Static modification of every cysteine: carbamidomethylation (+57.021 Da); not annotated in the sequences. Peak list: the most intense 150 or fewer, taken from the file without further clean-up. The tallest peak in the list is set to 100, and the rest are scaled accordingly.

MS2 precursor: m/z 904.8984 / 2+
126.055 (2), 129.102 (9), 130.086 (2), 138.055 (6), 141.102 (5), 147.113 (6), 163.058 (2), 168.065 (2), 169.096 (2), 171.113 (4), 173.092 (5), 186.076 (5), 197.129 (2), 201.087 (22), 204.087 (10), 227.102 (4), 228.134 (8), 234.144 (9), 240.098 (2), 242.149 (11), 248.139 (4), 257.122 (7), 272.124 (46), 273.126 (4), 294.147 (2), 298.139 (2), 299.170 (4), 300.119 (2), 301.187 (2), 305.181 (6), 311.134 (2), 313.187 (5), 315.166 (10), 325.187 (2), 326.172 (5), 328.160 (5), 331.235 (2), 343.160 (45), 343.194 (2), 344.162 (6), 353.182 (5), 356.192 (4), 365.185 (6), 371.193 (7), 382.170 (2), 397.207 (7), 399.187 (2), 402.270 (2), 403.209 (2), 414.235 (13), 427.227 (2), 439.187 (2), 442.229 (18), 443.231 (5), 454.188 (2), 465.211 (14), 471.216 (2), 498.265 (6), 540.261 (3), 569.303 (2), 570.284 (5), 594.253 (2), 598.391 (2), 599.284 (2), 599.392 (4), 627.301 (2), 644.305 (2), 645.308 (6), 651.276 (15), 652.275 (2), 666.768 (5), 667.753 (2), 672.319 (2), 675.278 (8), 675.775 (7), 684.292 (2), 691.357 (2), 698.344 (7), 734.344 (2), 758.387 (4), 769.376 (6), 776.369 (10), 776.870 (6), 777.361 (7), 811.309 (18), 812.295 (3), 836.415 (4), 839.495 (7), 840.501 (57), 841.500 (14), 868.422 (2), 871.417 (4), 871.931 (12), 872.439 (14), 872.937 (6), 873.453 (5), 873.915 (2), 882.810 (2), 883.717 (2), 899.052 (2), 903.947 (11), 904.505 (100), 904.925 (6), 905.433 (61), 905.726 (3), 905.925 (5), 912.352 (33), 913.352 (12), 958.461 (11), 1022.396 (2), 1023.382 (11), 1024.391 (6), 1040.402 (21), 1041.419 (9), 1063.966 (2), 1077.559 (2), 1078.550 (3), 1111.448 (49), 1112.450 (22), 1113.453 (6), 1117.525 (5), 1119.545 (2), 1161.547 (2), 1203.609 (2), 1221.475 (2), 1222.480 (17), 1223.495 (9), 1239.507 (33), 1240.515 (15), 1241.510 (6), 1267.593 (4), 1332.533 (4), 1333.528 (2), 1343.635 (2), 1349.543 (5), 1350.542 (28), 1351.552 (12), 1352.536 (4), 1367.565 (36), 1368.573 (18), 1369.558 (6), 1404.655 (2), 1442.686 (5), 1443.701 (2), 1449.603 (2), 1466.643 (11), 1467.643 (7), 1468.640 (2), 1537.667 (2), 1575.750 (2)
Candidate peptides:
#1 AEAAVQQAQTCGECASK | secure, 99%
Theoretical neutral mass: 1807.7829 Da; Error: -0.4 ppm; Cleavages seen: 15 of 16; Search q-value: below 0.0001; Precursor neutral mass: 1807.782 Da
Peak assignments: y(1)-H2O 129.102, y(1)-NH3 130.086, y(1) 147.113, internal AV 171.113, a(2) 173.092, b(2) 201.087, internal VQ 228.134, y(2) 234.144, internal AAV 242.149, internal QQ 257.122, b(3) 272.124, b(3) isotope 273.126, internal AVQ 299.170, y(3) 305.181, a(4) 315.166, internal QQA 328.160, b(4) 343.160, b(4) isotope 344.162, internal VQQ 356.192, internal EAAV 371.193, a(5) 414.235, internal AVQQ 427.227, b(5) 442.229, b(5) isotope 443.231, y(4) 465.211, b(6) 570.284, y(5) 594.253, y(6) 651.276, y(6) isotope 652.275, y(12)-H2O++ 675.278, y(12)-H2O++ isotope 675.775, y(12)++ 684.292, b(7) 698.344, b(8) 769.376, y(7) 811.309, y(8) 912.352, y(8) isotope 913.352, y(9)-H2O 1022.396, y(9)-NH3 1023.382, y(9)-NH3 isotope 1024.391, y(9) 1040.402, y(10) 1111.448, y(10) isotope 1112.450, y(10) 2nd isotope 1113.453, y(11)-NH3 1222.480, y(11) 1239.507, y(11) isotope 1240.515, y(11) 2nd isotope 1241.510, y(12)-H2O 1349.543, y(12)-NH3 1350.542, y(12)-NH3 isotope 1351.552, y(12) 1367.565, y(12) isotope 1368.573, y(13)-NH3 1449.603, y(13) 1466.643, y(13) isotope 1467.643, y(13) 2nd isotope 1468.640, y(14) 1537.667

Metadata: The sample material stems from Nasonia vitripennis. The peptides result from digestion with trypsin. Instrument used: Q Exactive HF.